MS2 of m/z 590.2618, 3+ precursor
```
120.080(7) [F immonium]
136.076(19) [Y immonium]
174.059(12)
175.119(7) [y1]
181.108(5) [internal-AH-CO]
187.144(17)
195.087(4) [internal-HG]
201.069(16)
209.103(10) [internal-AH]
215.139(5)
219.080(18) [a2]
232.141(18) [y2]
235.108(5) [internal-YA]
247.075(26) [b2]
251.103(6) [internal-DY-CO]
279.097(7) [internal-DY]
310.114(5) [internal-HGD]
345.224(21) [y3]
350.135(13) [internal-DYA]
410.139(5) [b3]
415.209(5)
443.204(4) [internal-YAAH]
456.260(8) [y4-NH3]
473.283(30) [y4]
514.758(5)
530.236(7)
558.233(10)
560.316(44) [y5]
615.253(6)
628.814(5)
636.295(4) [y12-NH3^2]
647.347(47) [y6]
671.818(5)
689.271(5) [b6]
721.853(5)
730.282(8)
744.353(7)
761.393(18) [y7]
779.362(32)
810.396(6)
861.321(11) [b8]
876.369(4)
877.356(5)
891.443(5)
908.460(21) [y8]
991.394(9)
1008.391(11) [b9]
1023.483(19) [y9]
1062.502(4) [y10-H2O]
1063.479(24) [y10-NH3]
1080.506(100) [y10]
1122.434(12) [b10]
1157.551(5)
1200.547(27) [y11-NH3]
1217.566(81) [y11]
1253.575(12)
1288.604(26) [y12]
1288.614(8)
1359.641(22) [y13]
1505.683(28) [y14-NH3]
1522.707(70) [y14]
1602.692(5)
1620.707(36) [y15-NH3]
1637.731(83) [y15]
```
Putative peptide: MDYAAHGDFNSSQLGR, probability 99%
Chemical formula: C74H109N23O26S
Precursor error: +0.1 ppm
Matched intensity: 82%
Backbone bonds with an ion: 15 of 15
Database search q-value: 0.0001
Stretches of unproven order: none

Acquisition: Species in the dataset: Spodoptera frugiperda and Trichoplusia ni. Conditions of this sample: strain: High Five; material: cells; extract: tryptic peptides, high pH reversed-phase prefractionated; method: MaxQuant Andromeda peak list, HCD FTMS. Protein digestion was performed with trypsin. Note that fragments of known charge are reported as if singly charged.